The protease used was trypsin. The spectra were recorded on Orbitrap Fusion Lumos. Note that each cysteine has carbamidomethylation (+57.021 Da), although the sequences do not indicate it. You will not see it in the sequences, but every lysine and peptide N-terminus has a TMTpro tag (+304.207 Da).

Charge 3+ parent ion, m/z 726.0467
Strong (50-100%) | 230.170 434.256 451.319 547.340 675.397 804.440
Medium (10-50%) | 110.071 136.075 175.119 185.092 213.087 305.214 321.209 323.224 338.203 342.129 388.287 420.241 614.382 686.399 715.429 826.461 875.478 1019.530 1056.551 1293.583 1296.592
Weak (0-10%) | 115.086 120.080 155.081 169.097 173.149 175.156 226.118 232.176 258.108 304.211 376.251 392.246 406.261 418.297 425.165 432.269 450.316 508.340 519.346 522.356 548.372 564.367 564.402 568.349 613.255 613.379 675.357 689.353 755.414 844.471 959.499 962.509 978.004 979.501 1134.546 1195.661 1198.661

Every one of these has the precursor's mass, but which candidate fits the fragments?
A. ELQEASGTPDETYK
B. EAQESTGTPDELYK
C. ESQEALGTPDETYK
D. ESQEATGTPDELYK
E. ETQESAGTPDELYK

(A)
A count of matched b and y ions gives 13 for A, 3 for B, 9 for C, 3 for D and 3 for E.

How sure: 99%
Explained peaks: 136.075 [Imm-Y] | 185.092 [int PD-CO] | 213.087 [int PD] | 258.108 [int QE] | 305.214 [whole tag] | 342.129 [int PDE] | 406.261 [a1] | 434.256 [b1] | 451.319 [y1] | 519.346 [a2] | 547.340 [b2] | 614.382 [y2] | 675.397 [b3] | 715.429 [y3] | 804.440 [b4] | 826.461 [y4-H2O] | 844.471 [y4] | 875.478 [b5] | 959.499 [y5] | 962.509 [b6] | 1019.530 [b7] | 1056.551 [y6]